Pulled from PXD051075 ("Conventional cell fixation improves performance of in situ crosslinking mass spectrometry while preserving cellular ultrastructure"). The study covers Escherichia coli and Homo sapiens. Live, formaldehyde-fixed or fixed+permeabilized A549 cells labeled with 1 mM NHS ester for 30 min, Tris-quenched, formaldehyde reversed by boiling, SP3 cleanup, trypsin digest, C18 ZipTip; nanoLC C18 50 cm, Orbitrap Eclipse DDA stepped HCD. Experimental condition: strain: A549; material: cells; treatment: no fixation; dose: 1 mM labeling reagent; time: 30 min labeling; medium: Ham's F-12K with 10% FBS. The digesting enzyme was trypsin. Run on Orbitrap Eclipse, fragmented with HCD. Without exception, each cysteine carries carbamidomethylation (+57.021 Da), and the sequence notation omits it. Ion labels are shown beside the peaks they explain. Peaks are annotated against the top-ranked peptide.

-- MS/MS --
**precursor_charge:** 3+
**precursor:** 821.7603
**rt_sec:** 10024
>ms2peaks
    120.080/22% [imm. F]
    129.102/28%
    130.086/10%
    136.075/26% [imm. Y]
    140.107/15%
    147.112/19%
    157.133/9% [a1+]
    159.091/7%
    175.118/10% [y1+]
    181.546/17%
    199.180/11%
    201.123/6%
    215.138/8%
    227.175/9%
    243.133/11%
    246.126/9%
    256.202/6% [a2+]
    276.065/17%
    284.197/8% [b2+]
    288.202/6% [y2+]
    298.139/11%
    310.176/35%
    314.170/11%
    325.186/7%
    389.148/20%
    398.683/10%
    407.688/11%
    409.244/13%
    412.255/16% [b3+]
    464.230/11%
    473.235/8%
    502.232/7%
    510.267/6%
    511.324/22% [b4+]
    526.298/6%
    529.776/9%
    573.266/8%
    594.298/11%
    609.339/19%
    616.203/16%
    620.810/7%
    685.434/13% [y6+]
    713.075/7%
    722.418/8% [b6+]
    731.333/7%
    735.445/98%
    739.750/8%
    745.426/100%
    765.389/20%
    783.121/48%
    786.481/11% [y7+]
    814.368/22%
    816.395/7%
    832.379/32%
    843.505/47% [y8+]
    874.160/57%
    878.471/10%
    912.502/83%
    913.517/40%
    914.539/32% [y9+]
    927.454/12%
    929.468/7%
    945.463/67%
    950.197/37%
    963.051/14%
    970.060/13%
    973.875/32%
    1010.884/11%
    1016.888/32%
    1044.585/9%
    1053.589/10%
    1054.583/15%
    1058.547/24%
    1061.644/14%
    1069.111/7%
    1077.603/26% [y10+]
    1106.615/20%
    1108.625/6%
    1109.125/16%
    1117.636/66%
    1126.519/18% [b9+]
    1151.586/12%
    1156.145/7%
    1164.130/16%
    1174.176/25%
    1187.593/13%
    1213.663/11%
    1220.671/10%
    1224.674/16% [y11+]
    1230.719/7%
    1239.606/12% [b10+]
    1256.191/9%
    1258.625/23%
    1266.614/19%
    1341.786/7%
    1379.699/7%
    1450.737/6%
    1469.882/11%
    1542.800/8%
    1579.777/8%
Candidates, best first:
* K[Propionyl]VQVPNCDEIFYAGTGNLLLR	85%
PTMs: propionylation on K1 | Elemental formula: C110H175N29O33S | Precursor mass error: -1.5 ppm | Share of listed intensity explained: 17% | Protein: Coatomer subunit alpha (COPA, P53621) | Residues: 447-467 | Organism: Homo sapiens | Precursor neutral mass: 2462.259 Da | Order not fixed by the main ion series: K1-V2, P5-N6, C7-E9, G16-L19